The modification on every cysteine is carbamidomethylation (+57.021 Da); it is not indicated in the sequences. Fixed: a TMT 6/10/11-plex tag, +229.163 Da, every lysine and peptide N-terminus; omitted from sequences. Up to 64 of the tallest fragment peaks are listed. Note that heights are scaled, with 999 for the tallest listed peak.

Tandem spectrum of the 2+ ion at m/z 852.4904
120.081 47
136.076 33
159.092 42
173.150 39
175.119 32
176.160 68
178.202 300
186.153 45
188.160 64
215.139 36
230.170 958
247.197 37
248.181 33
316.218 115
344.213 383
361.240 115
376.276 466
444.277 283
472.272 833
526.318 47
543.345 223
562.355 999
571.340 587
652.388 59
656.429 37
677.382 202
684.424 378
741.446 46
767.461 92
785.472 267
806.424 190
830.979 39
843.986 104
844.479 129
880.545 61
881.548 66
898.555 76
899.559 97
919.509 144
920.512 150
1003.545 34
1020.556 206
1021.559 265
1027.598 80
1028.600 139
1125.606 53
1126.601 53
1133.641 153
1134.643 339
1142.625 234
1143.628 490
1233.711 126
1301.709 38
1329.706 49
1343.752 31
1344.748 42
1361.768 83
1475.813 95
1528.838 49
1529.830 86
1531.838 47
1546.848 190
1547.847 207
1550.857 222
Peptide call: NQVLTLEDWK
Confidence: 99%
Not ruled out: -
Molecular formula: C72[13C]8H128N16[15N]2O22 | Monoisotopic mass: 1702.9660 Da | Precursor error: +0.2 ppm | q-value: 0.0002 | Protein: Thiopurine S-methyltransferase (Tpmt, O55060) | Residues: 16-25 | Neutral mass: 1702.966 Da | Order not shown by the fragments: none
What each peak is: imm W (159.092), internal LT (215.139), tag ion (230.170), a1 (316.218), b1 (344.213), y1 (376.276), a2 (444.277), b2 (472.272), a3 (543.345), y2 (562.355), b3 (571.340), a4 (656.429), y3 (677.382), b4 (684.424), b5-H2O (767.461), b5 (785.472), y4 (806.424), b6-H2O (880.545), b6-H2O M+1 (881.548), b6 (898.555), y5 (919.509), y5 M+1 (920.512), y6 (1020.556), b7 (1027.598), b8-NH3 (1125.606), b8-NH3 M+1 (1126.601), y7 (1133.641), b8 (1142.625), y9-NH3 (1343.752), y9-NH3 M+1 (1344.748)

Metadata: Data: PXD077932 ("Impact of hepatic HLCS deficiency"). The sample under study is from Mus musculus. Sample details: run type: fraction series; material: liver; genotype: Hlcs floxed; time: 24 h fasted; tmt mix: eGFP-injected control and iCre-injected Hlcs liver knockout; fraction: 7. Cleaved with trypsin. Fragment spectra were generated by HCD and measured on Orbitrap Fusion Lumos.